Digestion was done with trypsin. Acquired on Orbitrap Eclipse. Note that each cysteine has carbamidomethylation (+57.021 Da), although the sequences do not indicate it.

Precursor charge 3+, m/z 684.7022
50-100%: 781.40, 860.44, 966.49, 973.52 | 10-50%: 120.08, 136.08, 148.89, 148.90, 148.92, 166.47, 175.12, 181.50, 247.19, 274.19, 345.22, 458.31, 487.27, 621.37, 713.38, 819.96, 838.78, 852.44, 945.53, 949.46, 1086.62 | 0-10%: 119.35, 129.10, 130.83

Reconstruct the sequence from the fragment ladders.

The precursor at m/z 684.7022 with charge 3+ has a neutral mass of 2051.085 Da.

Reading the y ions from the C-terminus, with water plus a proton (19.018) as the start:
y1 175.12: +156.10 = R
y2 274.19: +99.07 = V
y3 345.22: +71.03 = A
y4 458.31: +113.09 = L/I
y5 621.37: +163.06 = Y
y6 781.40: +160.03 = C(+57.02)
y7 852.44: +71.04 = A
y8 966.49: +114.05 = N
Whole peptide (MH+) minus the last y ion: 1085.60 = residues not identified by this step

b series from the N-terminal end, starting value H+ (1.007):
b? 713.38: +712.37 = residues not identified by this step
b? 860.44: +147.06 = F
b? 973.52: +113.08 = L/I
b? 1086.62: +113.10 = L/I

What the steps support is {712.37}FLLNACYLAVR; they leave the rest open. L = Leu or Ile.

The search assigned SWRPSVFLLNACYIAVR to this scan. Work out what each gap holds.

Gap 712.37 -> SWRPSV (712.366)
The whole peptide comes to 2051.077 Da, against 2051.085 measured.

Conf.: secure
Fragment ions:
y1 175.12
y2 274.19
y3 345.22
y4 458.31
y5 621.37
y6 781.40
y7 852.44
y8 966.49
b6 713.38
b7 860.44
b8 973.52
b8^2 487.27
b9 1086.62
y8-NH3 949.46
a8 945.53
imm. F 120.08
imm. Y 136.08